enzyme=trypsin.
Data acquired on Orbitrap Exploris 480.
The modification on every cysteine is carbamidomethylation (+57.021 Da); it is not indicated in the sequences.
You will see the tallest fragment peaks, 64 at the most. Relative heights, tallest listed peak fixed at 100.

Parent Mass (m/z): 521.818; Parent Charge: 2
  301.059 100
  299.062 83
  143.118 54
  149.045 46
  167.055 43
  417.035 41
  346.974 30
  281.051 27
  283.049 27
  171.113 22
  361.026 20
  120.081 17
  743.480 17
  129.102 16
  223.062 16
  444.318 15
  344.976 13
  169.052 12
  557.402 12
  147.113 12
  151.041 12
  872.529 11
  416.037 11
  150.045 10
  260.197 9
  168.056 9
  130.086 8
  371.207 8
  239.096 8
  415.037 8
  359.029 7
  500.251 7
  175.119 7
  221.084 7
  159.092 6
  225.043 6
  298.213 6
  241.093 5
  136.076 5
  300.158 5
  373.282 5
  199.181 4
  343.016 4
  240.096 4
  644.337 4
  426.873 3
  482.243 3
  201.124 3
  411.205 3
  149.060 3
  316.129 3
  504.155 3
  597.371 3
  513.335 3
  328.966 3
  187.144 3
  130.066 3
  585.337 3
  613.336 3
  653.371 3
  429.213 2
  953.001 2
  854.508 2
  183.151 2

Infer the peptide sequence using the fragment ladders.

Converting the precursor at m/z 521.818 (2+) to neutral mass gives 1041.621 Da.

The y series is read from the C-terminus and starts from water plus a proton (19.018):
y1 147.113: +128.095 = K
y2 260.197: +113.084 = L/I
y3 373.282: +113.085 = L/I
y4 444.318: +71.036 = A
y5 557.402: +113.084 = L/I
y6 743.480: +186.078 = W
y7 872.529: +129.049 = E
The gap from the last y ion to the whole peptide (MH+) is 170.10, which corresponds to perhaps A + V, or G + L/I (order unknown)

From a start of one proton (1.007), the b ions read from the N-terminal end:
b2 171.113: +170.106 = perhaps A + V, or G + L/I (order unknown)
b3 300.158: +129.045 = E

Together the steps give <gap 170.106>EWLALLK, with each open stretch written as its mass. Mass does not tell L from I, so L stands for either.

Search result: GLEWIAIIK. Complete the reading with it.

GL weighs 170.106, for the gap of 170.106.
Peptide mass: 1041.622 Da (calculated).

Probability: 99%
Annotated peaks: 147.11 (y1); 260.20 (y2); 373.28 (y3); 444.32 (y4); 557.40 (y5); 743.48 (y6); 872.53 (y7); 171.11 (b2); 300.16 (b3); 129.10 (y1-H2O); 130.09 (y1-NH3); 854.51 (y7-H2O); 143.12 (a2); 298.21 (internal IAI); 371.21 (internal WIA); 411.21 (internal LEW-H2O); 429.21 (internal LEW); 500.25 (internal EWIA); 159.09 (Imm-W)